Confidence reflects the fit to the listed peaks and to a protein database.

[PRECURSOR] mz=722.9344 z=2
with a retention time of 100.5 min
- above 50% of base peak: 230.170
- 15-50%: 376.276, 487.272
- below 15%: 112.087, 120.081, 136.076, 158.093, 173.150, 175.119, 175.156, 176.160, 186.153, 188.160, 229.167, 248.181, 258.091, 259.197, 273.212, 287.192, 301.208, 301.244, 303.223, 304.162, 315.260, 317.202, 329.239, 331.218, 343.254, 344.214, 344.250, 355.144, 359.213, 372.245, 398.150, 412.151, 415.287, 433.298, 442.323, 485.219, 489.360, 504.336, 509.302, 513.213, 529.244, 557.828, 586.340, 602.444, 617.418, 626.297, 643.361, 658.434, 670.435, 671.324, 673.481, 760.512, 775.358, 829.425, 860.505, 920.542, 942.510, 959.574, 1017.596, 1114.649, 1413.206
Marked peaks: whole tag = 230.170, a1 = 303.223, b1 = 331.218, int PPC[+57.0215] = 355.144, y5-NH3^2 = 372.245, y1 = 376.276, y2 = 489.360, y7^2 = 509.302, int PPC[+57.0215]SA = 513.213, int PC[+57.0215]SAL = 529.244, y8^2 = 557.828, y3 = 602.444, int PPC[+57.0215]SAL = 626.297, y4 = 673.481, y5 = 760.512, y6 = 920.542, y7 = 1017.596, y8 = 1114.649
Peptide: [+229.1629]-TPPC[+57.0215]SALIK[+229.1629] 0.99
Chemical formula: C59[13C]8H115N13[15N]2O17S
Monoisotopic mass: 1443.8525 Da
Mass error: +1.2 ppm
Cleavages seen: 8 of 8
Protein: 50S ribosomal protein L11, chloroplastic (EHUX00137_LOCUS15802, R1FXR7)
Observed mass: 1443.854 Da
Order taken from the database: none
Likely also present: [+229.1629]-AADVGADLAGK[+229.1629] [z=2] - y2 = 433.298, b3 = 487.272, y3 = 504.336, b4 = 586.340, y4 = 617.418, b5 = 643.361, b7 = 829.425, y7 = 860.505, b8 = 942.510, y8 = 959.574

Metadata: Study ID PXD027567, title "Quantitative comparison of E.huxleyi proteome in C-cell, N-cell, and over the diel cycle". Sampled organism(s): Emiliania huxleyi. Enzymatic digestion was performed using trypsin. Note that the data were acquired on Q Exactive HF with HCD fragmentation.